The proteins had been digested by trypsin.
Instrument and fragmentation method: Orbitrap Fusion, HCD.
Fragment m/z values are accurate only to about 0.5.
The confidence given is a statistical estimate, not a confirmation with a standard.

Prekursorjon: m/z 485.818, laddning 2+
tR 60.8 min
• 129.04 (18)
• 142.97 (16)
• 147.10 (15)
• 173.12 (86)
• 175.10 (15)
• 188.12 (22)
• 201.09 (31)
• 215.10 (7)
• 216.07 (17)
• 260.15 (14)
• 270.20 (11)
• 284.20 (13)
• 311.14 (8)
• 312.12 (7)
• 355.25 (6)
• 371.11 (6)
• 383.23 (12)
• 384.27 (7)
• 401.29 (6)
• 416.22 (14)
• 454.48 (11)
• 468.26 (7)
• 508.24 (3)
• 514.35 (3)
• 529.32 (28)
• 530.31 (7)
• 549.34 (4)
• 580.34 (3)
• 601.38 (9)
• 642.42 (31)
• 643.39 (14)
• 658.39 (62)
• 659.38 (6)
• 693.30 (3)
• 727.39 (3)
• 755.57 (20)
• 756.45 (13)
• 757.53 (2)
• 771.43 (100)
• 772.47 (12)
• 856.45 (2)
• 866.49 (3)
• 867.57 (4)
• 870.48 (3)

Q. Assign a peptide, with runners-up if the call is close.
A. NTLILGVLK
Estimated confidence: 99%
Next best: none

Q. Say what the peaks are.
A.
129.04,y1-H2O
147.10,y1
188.12,a2
216.07,b2
260.15,y2
311.14,b3-H2O
416.22,y4
529.32,y5
530.31,y5 iso1
642.42,y6
643.39,y6 iso1
693.30,b7-H2O
755.57,y7

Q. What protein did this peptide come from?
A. Centromere/kinetochore protein zw10 homolog (zw10.S, A8WH38), residues 102 to 110 (not unique: other genes encoding it, 2).